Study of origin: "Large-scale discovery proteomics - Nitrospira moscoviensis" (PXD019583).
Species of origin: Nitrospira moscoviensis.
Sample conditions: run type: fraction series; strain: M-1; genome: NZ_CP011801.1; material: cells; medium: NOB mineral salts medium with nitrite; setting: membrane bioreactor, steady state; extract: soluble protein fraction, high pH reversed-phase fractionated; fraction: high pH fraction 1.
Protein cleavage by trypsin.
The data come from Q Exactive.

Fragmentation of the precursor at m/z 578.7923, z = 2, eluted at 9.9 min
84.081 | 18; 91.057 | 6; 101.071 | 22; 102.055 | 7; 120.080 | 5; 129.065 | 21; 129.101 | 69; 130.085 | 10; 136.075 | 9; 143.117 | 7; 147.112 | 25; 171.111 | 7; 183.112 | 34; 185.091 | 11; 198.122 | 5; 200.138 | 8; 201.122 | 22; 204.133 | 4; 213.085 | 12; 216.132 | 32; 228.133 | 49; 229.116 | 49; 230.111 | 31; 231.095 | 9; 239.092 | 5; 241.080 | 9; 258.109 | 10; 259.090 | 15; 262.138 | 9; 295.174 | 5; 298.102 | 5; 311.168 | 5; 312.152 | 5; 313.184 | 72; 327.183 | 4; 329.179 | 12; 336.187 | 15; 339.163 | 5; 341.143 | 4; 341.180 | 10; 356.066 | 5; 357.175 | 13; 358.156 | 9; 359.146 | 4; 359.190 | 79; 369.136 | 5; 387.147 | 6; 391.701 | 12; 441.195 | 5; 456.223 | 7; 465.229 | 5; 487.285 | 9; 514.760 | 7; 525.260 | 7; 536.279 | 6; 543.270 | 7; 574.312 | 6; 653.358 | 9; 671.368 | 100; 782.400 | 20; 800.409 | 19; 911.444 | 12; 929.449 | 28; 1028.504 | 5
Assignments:
  84.081 Imm-K-NH3
  101.071 a2
  102.055 Imm-E
  129.065 b2
  129.101 y1-H2O
  130.085 y1-NH3
  143.117 internal AV-CO
  147.112 y1
  171.111 internal AV
  185.091 internal PS
  198.122 internal SK-H2O
  200.138 a3
  201.122 internal VE-CO
  213.085 internal PD
  216.132 internal SK
  228.133 b3
  229.116 internal VE
  231.095 internal EE-CO
  241.080 internal EE-H2O
  259.090 internal EE
  262.138 y2
  295.174 internal PSK-H2O
  313.184 internal PSK
  327.183 y6-H2O++
  329.179 a4
  336.187 y6++
  339.163 b4-H2O
  341.180 y3-H2O
  357.175 b4
  358.156 internal VEE
  359.190 y3
  391.701 y7-H2O++
  456.223 y8-H2O++
  465.229 y8++
  487.285 y4
  514.760 y9++
  525.260 internal PSKPD
  574.312 y5
  653.358 y6-H2O
  671.368 y6
  782.400 y7-H2O
  800.409 y7
  911.444 y8-H2O
  929.449 y8
Peptide: GAVEEPSKPDK (very high, 99%)
Modifications: none
Formula: C49H81N13O19
Calculated monoisotopic mass: 1155.5772 Da
Bonds covered: 9 of 10
Measured neutral mass: 1155.570 Da